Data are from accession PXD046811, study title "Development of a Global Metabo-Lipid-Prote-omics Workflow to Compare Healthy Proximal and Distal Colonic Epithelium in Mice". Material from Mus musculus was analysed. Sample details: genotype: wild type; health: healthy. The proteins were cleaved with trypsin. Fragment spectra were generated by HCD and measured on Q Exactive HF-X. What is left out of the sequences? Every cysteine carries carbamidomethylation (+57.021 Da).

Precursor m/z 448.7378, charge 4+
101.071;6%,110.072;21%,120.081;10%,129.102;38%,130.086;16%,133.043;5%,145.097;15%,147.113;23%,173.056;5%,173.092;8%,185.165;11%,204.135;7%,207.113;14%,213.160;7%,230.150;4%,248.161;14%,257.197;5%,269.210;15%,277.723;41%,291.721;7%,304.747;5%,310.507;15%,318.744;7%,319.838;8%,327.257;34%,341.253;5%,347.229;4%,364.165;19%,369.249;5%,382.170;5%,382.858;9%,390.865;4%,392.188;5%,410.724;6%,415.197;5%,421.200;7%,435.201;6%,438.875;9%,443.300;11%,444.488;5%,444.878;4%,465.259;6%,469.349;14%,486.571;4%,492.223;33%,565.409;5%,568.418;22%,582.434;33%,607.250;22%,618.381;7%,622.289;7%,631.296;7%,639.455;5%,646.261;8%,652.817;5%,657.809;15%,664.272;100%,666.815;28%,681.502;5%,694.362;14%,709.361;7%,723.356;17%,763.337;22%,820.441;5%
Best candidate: HRVQELGHGCSALVTK - very high, 99%
Formula: C75H126N26O23S
Theoretical neutral mass: 1790.9210 Da
Matched intensity: 30%
Backbone bonds with an ion: 8 of 15
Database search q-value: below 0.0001
From protein: Talin-1 (Tln1, P26039)
Position in protein: 1918-1933
Residues whose order the peaks leave open: H1-G7, G9-C10
Peak identities:
129.102 y1-H2O
666.815 b12^2+
147.113 y1
110.072 imm(H)
723.356 b13^2+
130.086 y1-NH3
657.809 b12-H2O^2+
248.161 y2
319.838 b8^3+
421.200 b11^3+
618.381 y6
631.296 b11^2+
622.289 b11-H2O^2+
410.724 b7^2+
101.071 imm(Q)
392.188 b10^3+
820.441 b7
133.043 imm(C(cam))
230.150 y2-H2O
347.229 y3
444.878 b12^3+
Likely interfering peptide: KKLVIVGDGACGK/3 at m/z 448.93, with y2 204.135, b2 257.197, y3 364.165, y4 435.201, b4 469.349, y5 492.223, b5 582.434, y6 607.250, y7 664.272, b6 681.502, y8 763.337